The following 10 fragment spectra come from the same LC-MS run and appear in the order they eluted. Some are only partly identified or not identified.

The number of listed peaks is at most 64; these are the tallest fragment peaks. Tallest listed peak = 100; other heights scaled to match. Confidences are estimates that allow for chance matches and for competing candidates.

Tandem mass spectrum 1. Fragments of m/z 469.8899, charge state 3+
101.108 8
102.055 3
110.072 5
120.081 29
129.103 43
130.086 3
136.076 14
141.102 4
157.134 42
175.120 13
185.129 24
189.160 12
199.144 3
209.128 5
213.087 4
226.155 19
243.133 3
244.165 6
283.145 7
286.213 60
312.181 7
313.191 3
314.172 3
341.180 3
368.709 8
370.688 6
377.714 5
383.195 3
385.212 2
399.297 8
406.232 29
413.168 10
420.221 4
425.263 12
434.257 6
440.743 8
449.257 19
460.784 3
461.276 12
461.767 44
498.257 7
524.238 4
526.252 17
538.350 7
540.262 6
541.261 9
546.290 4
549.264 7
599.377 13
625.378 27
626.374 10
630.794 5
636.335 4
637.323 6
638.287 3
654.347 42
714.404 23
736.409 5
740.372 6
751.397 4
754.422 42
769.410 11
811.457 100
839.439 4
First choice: FYEEVH[+57.0215]ELER
Est. probability: 40%
Fragment matches: 120.081 F immonium, 136.076 Y immonium, 175.120 y1, 549.264 y8 2+, 283.145 a2, 540.262 y8-H2O 2+, 370.688 y5 2+, 740.372 y5, 110.072 H immonium, 630.794 y9 2+, 209.128 y3 2+, 420.221 y6 2+, 546.290 y4, 839.439 y6, 102.055 E immonium

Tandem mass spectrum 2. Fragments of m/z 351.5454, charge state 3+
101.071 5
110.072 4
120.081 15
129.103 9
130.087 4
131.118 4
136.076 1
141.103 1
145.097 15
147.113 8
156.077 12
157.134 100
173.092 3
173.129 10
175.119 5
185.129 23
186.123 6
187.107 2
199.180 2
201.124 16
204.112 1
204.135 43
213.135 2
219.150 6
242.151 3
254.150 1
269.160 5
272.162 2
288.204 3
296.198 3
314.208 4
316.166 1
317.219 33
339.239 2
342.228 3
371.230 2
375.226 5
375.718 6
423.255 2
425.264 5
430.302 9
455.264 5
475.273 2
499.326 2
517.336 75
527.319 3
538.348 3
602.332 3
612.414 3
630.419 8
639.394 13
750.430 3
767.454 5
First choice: TALQTLHLR
Est. probability: 90%
Precursor error: +0.5 ppm; Cleavage: one end was not made by the enzyme
Fragment matches: 145.097 a2, 639.394 y5, 375.718 y6-NH3 2+, 425.264 y3, 101.071 Q immonium, 767.454 y6, 175.119 y1, 375.226 y6-H2O 2+, 110.072 H immonium, 173.092 b2, 538.348 y4, 288.204 y2, 750.430 y6-NH3, 213.135 y3 2+

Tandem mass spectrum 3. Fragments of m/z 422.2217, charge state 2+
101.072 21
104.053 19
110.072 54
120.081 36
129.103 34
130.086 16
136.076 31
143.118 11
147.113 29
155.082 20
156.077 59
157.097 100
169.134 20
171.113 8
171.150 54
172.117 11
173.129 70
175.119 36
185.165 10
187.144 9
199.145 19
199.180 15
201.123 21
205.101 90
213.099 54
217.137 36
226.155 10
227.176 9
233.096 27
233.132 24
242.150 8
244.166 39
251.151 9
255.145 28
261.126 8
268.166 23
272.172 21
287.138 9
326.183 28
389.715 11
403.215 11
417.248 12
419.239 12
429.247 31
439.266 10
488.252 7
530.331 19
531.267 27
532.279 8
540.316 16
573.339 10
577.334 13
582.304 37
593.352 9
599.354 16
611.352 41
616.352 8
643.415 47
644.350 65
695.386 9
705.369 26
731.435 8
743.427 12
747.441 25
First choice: TMATLLGH
Est. probability: 95%
Precursor error: -3.8 ppm; Organism: Gallus gallus; Cleavage: one end was not made by the enzyme
Fragment matches: 205.101 a2, 156.077 y1, 213.099 y2, 110.072 H immonium, 611.352 y6, 326.183 y3, 233.096 b2, 104.053 M immonium, 540.316 y5, 439.266 y4

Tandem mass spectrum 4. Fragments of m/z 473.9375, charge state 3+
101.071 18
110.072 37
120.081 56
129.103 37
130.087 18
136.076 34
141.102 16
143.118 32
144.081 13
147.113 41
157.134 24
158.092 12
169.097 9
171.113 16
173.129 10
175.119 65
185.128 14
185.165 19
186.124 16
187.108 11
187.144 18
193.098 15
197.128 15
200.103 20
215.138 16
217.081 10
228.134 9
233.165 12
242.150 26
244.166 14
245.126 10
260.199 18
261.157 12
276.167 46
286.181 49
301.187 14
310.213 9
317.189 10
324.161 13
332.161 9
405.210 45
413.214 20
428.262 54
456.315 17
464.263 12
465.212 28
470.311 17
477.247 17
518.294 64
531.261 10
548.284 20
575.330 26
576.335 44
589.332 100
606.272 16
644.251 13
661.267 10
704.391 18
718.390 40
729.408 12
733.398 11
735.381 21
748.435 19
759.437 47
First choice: YK[+57.0215]QAIGIALETR
Est. probability: 40%
Runners-up: [+57.0215]-YKQAIGIALETR (prob. 30%)
Fragment matches for the leading candidate: 589.332 y5, 175.119 y1, 518.294 y4, 759.437 y7, 276.167 y2, 405.210 y3, 718.390 b6, 136.076 Y immonium, 242.150 internal AIG, 548.284 b4, 101.071 Q immonium, 477.247 b3, 158.092 y1-NH3, 531.261 b4-NH3, 332.161 b2-NH3

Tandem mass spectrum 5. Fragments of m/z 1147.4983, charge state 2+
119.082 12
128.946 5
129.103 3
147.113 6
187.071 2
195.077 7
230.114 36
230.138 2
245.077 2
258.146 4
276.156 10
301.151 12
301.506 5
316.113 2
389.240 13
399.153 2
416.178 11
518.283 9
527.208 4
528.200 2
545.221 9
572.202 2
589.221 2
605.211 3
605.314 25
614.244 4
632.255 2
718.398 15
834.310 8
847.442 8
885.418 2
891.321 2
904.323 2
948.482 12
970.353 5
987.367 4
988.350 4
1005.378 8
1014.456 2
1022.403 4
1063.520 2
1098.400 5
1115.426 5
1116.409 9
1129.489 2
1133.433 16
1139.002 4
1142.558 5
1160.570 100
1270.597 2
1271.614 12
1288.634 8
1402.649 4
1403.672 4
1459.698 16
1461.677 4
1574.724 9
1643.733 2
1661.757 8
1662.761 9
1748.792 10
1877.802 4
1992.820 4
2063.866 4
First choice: TQADESSDGNQPDTELSELEK via the M+1 peak
Est. probability: 99%
Organism: Gallus gallus
Fragment matches: 1160.570 y10, 230.114 b2, 605.314 y5, 1459.698 y13, 1133.433 b11, 718.398 y6, 389.240 y3, 301.151 b3, 948.482 y8, 1271.614 y11-NH3, 416.178 b4, 1748.792 y16, 276.156 y2, 518.283 y4, 1662.761 y15 iso1, 1574.724 y14, 545.221 b5, 1116.409 b11-NH3, 1288.634 y11, 847.442 y7, 1005.378 b10, 1661.757 y15, 834.310 b8, 147.113 y1, 1142.558 y10-H2O, 1115.426 b11-H2O, 988.350 b10-NH3, 1877.802 y17, 2063.866 y19, 527.208 b5-H2O, 987.367 b10-H2O, 258.146 y2-H2O, 614.244 b6-H2O, 129.103 y1-H2O, 1063.520 y9, 245.077 internal DE, 632.255 b6, 528.200 b5-NH3, 1643.733 y15-H2O, 187.071 internal AD, 891.321 b9, 399.153 b4-NH3, 316.113 internal ADE

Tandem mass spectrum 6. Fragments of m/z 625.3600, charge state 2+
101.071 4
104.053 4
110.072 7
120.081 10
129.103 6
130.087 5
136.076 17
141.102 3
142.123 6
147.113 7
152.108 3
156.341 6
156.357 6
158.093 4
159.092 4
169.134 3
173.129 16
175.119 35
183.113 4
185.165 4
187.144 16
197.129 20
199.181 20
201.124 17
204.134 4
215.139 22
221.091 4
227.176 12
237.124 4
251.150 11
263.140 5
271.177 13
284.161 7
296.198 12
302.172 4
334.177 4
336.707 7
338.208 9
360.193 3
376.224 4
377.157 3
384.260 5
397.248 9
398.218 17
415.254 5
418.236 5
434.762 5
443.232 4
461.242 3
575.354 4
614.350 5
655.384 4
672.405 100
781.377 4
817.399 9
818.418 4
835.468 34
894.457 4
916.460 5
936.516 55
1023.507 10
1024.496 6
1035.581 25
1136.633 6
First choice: LTVTYPSTVLR
Est. probability: 99%
Precursor error: -1.9 ppm; Organism: Gallus gallus
Fragment matches: 672.405 y6, 936.516 y8, 175.119 y1, 835.468 y7, 1035.581 y9, 215.139 b2, 197.129 b2-H2O, 136.076 Y immonium, 201.124 internal TV, 187.144 a2, 173.129 internal TV-CO, 271.177 y2-NH3, 296.198 b3-H2O, 397.248 b4-H2O, 336.707 y6 2+, 284.161 internal TVT-H2O, 1136.633 y10, 418.236 y7 2+, 415.254 b4, 183.113 internal TV-H2O, 655.384 y6-NH3, 575.354 y5, 158.093 y1-NH3, 302.172 internal TVT, 461.242 internal VTYP

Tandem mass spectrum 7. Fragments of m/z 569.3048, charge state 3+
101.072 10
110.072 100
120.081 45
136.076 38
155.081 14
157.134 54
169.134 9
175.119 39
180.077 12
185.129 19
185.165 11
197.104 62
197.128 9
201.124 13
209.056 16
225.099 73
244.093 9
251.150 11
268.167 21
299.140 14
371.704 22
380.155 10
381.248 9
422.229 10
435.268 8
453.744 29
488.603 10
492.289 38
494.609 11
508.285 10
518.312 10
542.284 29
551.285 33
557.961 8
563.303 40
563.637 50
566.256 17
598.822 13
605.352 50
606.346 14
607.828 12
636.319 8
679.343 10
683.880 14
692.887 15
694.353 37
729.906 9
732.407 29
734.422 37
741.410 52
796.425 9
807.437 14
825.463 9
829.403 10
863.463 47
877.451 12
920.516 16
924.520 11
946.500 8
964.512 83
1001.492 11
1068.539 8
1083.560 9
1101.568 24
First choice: not identified

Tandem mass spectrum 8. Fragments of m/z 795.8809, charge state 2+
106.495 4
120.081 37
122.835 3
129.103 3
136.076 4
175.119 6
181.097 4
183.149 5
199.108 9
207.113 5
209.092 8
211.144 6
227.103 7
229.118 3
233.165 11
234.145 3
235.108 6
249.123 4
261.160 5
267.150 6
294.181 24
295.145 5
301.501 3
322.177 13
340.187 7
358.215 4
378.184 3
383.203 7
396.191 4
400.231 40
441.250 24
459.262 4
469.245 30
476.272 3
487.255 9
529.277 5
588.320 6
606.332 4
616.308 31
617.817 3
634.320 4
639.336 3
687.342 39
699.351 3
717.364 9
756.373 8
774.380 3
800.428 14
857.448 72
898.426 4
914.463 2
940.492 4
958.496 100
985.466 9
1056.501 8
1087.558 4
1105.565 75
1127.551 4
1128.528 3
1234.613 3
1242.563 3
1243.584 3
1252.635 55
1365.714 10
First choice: FSLDAASGMAYLESK via the M+1 peak
Est. probability: 90%
Organism: Gallus gallus
Fragment matches: 120.081 F immonium, 985.466 y9, 1056.501 y10, 235.108 b2, 207.113 a2, 898.426 y8, 136.076 Y immonium, 1127.551 y11, 234.145 y2, 639.336 y5, 1242.563 y12, 129.103 y1-H2O, 476.272 y4

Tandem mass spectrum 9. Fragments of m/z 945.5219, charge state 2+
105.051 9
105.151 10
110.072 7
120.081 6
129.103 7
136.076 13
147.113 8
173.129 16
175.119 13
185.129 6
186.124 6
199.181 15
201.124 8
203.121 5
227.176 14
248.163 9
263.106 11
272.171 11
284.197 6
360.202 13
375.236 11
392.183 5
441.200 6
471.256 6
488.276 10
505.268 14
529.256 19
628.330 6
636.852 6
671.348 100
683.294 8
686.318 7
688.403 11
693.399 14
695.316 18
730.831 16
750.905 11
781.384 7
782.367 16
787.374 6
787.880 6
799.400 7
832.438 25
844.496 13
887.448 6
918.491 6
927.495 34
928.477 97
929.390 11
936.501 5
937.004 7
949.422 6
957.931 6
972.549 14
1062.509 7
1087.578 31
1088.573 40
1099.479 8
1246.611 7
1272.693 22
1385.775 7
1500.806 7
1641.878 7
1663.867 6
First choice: LIYDLK[+57.0215]DQGGELLSLR
Est. probability: 90%
Precursor error: +1.8 ppm
Fragment matches: 1088.573 y10 iso1, 1087.578 y10, 832.438 y14 2+, 1272.693 y11, 199.181 a2, 505.268 b4, 227.176 b2, 693.399 y12 2+, 972.549 y9, 175.119 y1, 844.496 y8, 136.076 Y immonium, 375.236 y3, 750.905 y13 2+, 937.004 prec-NH3 2+, 1385.775 y12, 1500.806 y13, 636.852 y11 2+, 918.491 b7, 1663.867 y14, 392.183 internal IYD

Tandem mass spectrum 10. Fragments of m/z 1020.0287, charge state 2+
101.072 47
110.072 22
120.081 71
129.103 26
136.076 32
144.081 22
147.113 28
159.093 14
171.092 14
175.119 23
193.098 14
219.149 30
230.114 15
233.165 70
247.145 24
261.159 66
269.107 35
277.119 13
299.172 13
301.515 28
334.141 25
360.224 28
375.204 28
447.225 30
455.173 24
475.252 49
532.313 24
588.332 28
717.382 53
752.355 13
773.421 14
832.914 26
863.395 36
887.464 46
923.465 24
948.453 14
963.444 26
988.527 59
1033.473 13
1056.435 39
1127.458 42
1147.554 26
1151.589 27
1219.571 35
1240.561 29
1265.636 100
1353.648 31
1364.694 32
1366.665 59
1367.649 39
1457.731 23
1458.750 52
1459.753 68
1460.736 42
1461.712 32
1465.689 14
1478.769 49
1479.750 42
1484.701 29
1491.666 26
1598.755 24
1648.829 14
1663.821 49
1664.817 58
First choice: LFEGLNVNYTAVELDVNK via the M+1 peak
Est. probability: 99%
Organism: Gallus gallus
Fragment matches: 1265.636 y11, 120.081 F immonium, 233.165 a2, 261.159 b2, 988.527 y9, 717.382 y6, 1478.769 y13, 475.252 y4, 887.464 b8, 1460.736 y13-H2O, 1461.712 y13-NH3, 136.076 Y immonium, 1364.694 y12, 447.225 b4, 147.113 y1, 360.224 y3, 588.332 y5, 1151.589 b10, 129.103 y1-H2O, 334.141 internal FEG, 1648.829 y15, 773.421 b7, 277.119 internal FE

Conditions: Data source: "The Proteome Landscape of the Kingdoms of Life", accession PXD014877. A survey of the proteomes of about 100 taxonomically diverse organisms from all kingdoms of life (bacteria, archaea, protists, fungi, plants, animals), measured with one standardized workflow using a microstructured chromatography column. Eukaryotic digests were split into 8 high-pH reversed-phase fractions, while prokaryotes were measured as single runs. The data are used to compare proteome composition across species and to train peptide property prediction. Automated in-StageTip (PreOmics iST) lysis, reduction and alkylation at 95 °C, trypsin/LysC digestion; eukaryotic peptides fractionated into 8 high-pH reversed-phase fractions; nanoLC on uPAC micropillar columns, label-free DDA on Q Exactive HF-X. The sample: organism: Gallus gallus; fraction: high-pH fraction 7. Proteolysis was carried out with trypsin. The spectra were recorded with HCD fragmentation.